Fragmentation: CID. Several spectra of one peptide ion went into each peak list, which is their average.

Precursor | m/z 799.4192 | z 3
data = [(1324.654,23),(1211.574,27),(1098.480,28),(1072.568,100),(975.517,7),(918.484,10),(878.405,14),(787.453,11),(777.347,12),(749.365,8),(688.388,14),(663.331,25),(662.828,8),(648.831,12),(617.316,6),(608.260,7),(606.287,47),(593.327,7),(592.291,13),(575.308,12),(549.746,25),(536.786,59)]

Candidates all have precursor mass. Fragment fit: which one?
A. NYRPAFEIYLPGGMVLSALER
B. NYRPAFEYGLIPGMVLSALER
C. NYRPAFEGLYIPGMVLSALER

B; NYRPAFEYGLIPGMVLSALER. Matched fragment ions of the b and y series: 7 for A, 16 for B and 14 for C.

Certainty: 99%
Fragment annotation: 575.31: y5 | 688.39: y6 | 787.45: y7 | 918.48: y8 | 975.52: y9 | 1072.57: y10 | 536.79: y10(2+) | 593.33: y11(2+) | 749.37: b6 | 878.41: b7 | 1098.48: b9 | 549.75: b9(2+) | 1211.57: b10 | 606.29: b10(2+) | 1324.65: b11 | 662.83: b11(2+) | 608.26: internal-PAFEY